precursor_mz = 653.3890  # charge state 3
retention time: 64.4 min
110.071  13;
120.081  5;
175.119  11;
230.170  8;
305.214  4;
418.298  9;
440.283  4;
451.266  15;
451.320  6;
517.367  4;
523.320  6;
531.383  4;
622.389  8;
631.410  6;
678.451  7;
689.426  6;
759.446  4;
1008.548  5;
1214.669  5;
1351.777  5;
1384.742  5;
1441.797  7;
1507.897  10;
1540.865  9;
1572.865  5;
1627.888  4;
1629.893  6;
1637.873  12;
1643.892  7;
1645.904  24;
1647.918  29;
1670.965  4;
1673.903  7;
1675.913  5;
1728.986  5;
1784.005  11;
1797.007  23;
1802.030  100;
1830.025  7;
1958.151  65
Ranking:
* (tmtpro)-LVNLSEK(tmtpro)DYIR | very strong
Mods: a TMTpro tag on the N-terminus and a TMTpro tag on K7
Molecular formula: C76[13C]14H150N18[15N]4O25
Calculated mass: 1957.1494 Da
Precursor mass error: -2.1 ppm
Bonds covered: 7 of 10
Neutral mass: 1957.145 Da
Cleavage: one end was not made by the enzyme
Residues the ladder does not order: S5-D8
Fragment annotation: y1 = 175.12 | y3 = 451.27 | y7 = 1214.67 | y9 = 1441.80 | y10 = 1540.87 | b1 = 418.30 | b2 = 517.37 | b3 = 631.41 | b8 = 1507.90 | b9 = 1670.97 | precursor = 1958.15 | whole tag = 305.21

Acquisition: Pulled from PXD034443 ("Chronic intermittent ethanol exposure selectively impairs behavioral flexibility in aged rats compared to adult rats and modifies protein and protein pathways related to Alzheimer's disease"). organism=Rattus norvegicus. Recorded for this sample: material: hippocampus; time: young adult (8 weeks old at start); tmt mix: ethanol gavage and water gavage rats; fraction: 13. The proteins underwent trypsin digestion. Run on Q Exactive HF.